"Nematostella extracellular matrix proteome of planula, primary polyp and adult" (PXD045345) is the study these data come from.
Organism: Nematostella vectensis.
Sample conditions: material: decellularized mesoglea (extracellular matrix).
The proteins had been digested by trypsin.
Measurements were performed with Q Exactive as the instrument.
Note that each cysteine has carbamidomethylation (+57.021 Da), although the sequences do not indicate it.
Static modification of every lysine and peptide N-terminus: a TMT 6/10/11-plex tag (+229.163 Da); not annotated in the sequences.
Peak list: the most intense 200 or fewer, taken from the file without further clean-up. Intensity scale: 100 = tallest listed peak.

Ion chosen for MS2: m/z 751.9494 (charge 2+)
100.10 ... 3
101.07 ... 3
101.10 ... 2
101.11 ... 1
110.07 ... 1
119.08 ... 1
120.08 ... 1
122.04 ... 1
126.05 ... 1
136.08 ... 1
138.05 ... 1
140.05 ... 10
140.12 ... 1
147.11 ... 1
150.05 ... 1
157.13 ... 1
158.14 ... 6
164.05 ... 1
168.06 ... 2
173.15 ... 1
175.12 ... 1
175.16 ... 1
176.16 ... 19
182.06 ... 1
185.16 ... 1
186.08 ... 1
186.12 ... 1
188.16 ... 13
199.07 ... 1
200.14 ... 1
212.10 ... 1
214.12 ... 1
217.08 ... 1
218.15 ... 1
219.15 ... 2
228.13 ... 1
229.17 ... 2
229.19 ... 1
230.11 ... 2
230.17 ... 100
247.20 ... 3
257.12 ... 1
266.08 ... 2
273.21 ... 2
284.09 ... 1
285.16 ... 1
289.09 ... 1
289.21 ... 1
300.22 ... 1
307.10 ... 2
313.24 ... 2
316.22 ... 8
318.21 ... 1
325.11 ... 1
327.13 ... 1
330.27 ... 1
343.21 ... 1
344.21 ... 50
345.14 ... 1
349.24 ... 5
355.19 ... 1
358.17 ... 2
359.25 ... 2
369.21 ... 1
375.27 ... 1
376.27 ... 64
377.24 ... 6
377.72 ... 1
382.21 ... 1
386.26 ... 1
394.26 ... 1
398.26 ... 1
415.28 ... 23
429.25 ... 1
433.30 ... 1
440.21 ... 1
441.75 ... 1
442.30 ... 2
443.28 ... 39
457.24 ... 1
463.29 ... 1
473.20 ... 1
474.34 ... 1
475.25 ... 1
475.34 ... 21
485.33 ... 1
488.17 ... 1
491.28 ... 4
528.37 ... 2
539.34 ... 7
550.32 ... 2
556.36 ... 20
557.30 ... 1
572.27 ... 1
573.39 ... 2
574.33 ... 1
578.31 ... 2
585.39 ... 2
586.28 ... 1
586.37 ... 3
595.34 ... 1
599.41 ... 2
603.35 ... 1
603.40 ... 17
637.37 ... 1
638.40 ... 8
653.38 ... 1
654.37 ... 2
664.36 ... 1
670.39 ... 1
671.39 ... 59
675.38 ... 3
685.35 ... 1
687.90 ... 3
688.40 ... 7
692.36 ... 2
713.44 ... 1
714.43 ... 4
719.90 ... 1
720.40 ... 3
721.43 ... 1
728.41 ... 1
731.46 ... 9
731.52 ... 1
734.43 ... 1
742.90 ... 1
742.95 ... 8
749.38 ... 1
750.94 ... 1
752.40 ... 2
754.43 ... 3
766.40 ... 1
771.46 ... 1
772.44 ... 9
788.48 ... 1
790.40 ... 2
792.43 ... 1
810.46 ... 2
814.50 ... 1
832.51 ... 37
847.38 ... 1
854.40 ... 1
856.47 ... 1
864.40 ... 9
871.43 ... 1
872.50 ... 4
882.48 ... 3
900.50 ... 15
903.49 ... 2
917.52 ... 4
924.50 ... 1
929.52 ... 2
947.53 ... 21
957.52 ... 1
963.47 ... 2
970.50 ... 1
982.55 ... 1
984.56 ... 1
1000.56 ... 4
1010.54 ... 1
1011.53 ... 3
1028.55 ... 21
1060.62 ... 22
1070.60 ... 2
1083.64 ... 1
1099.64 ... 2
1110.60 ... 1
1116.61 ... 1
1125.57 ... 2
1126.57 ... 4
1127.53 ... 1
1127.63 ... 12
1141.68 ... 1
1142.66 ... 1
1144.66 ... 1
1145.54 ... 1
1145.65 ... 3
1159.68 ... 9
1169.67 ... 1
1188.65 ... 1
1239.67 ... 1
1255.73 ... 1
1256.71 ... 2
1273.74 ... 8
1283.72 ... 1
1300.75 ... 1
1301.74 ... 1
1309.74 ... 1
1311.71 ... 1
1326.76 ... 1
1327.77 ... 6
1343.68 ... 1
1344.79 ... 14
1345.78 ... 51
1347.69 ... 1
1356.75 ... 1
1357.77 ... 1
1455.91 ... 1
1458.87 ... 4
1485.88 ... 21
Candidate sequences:
* NVLDTQQVK (prob. 0.99)
Molecular formula: C60[13C]8H117N15[15N]2O20; Calculated monoisotopic mass: 1501.8870 Da; Precursor mass error: -1.8 ppm; Share of listed intensity explained: 65%; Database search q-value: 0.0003; Organism: Nematostella vectensis; Observed mass: 1501.884 Da
Peak identities:
mz,ion
230.17,whole tag
376.27,y1+
671.39,b4+
344.21,b1+
443.28,b2+
832.51,y5+
415.28,a2+
1060.62,y7+
1028.55,b7+
475.34,y2+
947.53,y6+
556.36,b3+
603.40,y3+
900.50,b6+
1127.63,b8+
772.44,b5+
731.46,y4+
1159.68,y8+
316.22,a1+
742.95,p-H2O++
539.34,b3-NH3+
1000.56,a7+
714.43,y4-NH3+
872.50,a6+
101.07,imm(Q)
586.37,y3-NH3+
754.43,b5-H2O+
882.48,b6-H2O+
1011.53,b7-NH3+
528.37,a3+
654.37,b4-NH3+
358.17,int. TQQ
585.39,y3-H2O+
230.11,int. TQ
359.25,y1-NH3+
929.52,y6-H2O+
473.20,int. DTQQ
713.44,y4-H2O+
257.12,int. QQ
327.13,int. DTQ-H2O
457.24,int. TQQV
1110.60,b8-NH3+
814.50,y5-H2O+
1010.54,b7-H2O+
345.14,int. DTQ
212.10,int. TQ-H2O
217.08,int. DT
228.13,int. QV
1142.66,y8-NH3+
653.38,b4-H2O+
1141.68,y8-H2O+
199.07,int. DT-H2O
200.14,int. QV-CO